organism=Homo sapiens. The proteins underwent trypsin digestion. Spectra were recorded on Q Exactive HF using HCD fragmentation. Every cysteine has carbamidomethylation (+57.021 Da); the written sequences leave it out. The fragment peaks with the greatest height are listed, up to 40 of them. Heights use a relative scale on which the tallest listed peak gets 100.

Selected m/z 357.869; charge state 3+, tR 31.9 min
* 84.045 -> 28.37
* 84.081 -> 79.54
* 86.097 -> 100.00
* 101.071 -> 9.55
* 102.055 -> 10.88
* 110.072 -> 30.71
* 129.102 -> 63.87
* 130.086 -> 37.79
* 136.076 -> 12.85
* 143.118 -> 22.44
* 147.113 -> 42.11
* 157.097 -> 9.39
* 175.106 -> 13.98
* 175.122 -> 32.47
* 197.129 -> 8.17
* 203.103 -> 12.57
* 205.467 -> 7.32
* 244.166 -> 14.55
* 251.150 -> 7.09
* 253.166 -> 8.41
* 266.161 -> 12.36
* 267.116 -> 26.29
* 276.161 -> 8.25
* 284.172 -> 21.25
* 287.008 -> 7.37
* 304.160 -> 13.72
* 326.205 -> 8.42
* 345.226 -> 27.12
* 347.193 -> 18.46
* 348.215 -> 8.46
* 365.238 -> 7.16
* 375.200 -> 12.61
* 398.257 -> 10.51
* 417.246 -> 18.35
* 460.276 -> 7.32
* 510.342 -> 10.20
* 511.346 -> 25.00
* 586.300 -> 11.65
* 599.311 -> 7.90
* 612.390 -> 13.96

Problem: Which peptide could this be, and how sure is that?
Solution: LRQQEIER
Estimated confidence: 90%

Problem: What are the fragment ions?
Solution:
175.122 → y1
304.160 → y2
417.246 → y3
398.257 → b3
253.166 → b2-NH3
84.045 → Imm-E-H2O
86.097 → Imm-L/I
101.071 → Imm-Q
102.055 → Imm-E

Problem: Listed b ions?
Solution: b3.

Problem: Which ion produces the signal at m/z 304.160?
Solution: The m/z 304.160 peak is y2, meaning the last 2 residues (ER), charge 1+.